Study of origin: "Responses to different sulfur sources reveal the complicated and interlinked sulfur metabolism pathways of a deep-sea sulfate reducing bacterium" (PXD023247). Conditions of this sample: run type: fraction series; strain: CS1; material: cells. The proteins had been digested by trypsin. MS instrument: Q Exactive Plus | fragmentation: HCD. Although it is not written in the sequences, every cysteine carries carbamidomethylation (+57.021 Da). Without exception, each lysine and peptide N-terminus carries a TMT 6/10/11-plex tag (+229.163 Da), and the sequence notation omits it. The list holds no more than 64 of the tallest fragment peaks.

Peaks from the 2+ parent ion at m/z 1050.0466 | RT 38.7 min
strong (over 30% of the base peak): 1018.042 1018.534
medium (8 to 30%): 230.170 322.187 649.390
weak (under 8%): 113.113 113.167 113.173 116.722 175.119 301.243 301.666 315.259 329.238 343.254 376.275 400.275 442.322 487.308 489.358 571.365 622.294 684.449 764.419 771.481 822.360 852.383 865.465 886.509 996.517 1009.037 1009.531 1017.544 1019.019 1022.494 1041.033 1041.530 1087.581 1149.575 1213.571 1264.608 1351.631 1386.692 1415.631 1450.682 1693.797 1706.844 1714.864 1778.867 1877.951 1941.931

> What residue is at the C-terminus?
K, that is, lysine.

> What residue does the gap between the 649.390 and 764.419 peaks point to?
The separation is 115.029, consistent with aspartate (D) at residue mass 115.027.

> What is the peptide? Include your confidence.
VIELSDSNM[+15.9949]TDCLK (confidence 99%)

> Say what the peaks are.
1018.04 p-CH4SO++, 230.17 tag ion, 649.39 y3, 329.24 b1, 571.37 b3, 376.28 y1, 1041.53 p-NH3++, 886.51 b6, 442.32 b2, 684.45 b4, 301.24 a1, 1041.03 p-H2O++, 1149.58 y8-CH4SO, 1351.63 y10-CH4SO, 1386.69 b11-CH4SO, 1213.57 y8, 489.36 y2, 764.42 y4, 1450.68 b11, 771.48 b5, 1415.63 y10, 1264.61 y9-CH4SO, 1087.58 b8, 1706.84 y13-CH4SO, 865.47 y5

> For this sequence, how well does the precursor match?
From the calculated m/z, 1050.0419, an error of +4.5 ppm follows.